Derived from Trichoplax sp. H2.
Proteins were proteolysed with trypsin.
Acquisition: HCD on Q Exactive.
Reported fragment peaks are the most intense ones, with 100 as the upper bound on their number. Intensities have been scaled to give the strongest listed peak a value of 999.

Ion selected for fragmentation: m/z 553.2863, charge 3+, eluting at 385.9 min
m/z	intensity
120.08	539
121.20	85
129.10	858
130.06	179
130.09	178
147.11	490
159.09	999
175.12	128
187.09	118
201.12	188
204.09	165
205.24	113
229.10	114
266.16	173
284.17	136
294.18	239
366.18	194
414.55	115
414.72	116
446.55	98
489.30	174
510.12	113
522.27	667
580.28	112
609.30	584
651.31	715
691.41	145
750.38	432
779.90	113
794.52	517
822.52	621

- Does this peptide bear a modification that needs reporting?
  Nope.

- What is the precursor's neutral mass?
  1656.837 Da, calculated as (m/z − 1.00728) × 3.

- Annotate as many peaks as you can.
  m/z 120.08: imm. F
m/z 129.10: y1-18
m/z 130.09: y1-17
m/z 147.11: y1
m/z 159.09: imm. W
m/z 201.12: a2
m/z 229.10: int PM
m/z 294.18: y2
m/z 366.18: b3
m/z 522.27: y4
m/z 580.28: b5
m/z 609.30: y5
m/z 651.31: b6
m/z 750.38: b7

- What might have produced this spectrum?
  DIHVDAVWLSPMFK
Match confidence: almost certain

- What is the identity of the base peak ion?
  m/z 159.09 represents imm. W, namely the immonium ion of tryptophan.

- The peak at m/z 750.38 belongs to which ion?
  m/z 750.38 corresponds to b7, i.e. the first 7 residues (DIHVDAV), charge 1+.